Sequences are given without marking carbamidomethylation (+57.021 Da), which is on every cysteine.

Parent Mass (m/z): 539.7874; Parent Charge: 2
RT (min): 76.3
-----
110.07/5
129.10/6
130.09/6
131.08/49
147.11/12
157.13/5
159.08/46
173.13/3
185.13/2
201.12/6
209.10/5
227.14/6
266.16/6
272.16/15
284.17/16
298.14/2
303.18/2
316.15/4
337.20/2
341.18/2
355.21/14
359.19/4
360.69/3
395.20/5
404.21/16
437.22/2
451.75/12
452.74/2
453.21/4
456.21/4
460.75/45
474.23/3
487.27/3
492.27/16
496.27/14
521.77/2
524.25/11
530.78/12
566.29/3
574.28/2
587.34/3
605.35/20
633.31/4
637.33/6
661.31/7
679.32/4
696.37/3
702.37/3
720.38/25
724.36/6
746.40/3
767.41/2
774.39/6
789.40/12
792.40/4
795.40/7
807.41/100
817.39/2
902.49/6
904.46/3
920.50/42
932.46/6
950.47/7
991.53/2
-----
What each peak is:
  110.07 imm H
  129.10 y(1)-H2O
  130.09 y(1)-NH3
  131.08 a(2)
  147.11 y(1)
  159.08 b(2)
  173.13 internal SL-CO
  201.12 internal SL
  272.16 b(3)
  395.20 y(6)-H2O 2+
  404.21 y(6) 2+
  451.75 y(7)-H2O 2+
  460.75 y(7) 2+
  530.78 precursor-H2O 2+
  661.31 y(5)-H2O
  679.32 y(5)
  789.40 y(6)-H2O
  807.41 y(6)
  902.49 y(7)-H2O
  920.50 y(7)
  932.46 b(8)
Candidate peptides:
1. ASLKYHMTK (70%)
2. SALKYHMTK (15%)
Two adjacent residues could be the other way round.

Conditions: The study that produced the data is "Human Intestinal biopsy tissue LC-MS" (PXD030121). Derived from Homo sapiens. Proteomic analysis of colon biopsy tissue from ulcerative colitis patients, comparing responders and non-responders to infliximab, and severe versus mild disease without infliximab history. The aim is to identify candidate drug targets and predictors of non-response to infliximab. Sample conditions: material: colon biopsy tissue; clinical group: severe ulcerative colitis; treatment: none (no infliximab history). The protease here was trypsin. Note that the data were acquired on Orbitrap Exploris 480 with HCD fragmentation.